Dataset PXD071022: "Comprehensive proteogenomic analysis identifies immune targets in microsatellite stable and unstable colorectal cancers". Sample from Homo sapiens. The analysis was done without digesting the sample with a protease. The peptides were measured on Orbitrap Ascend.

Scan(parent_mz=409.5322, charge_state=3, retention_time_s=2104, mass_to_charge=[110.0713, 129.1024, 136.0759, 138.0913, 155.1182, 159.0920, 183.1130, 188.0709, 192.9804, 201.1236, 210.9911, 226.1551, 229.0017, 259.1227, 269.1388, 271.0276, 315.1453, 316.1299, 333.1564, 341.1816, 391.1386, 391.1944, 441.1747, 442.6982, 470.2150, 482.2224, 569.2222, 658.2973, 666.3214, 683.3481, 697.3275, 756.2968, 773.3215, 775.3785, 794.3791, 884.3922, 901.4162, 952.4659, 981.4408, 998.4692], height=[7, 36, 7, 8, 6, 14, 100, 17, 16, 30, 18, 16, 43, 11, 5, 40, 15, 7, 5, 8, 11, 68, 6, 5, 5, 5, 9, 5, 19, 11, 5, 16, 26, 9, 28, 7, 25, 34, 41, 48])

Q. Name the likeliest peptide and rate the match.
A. EVPKDSTHQW
Reliability: 99%
Runners-up: none

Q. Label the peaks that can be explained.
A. 110.0713 imm H; 159.0920 imm W; 201.1236 a2; 315.1453 y2-H2O; 316.1299 y2-NH3; 333.1564 y2; 341.1816 internal PKD; 441.1747 internal DSTH; 442.6982 y7-NH3²⁺; 470.2150 y3; 658.2973 y5; 666.3214 internal PKDSTH; 756.2968 y6-NH3; 773.3215 y6; 884.3922 y7-NH3; 901.4162 y7; 981.4408 y8-NH3; 998.4692 y8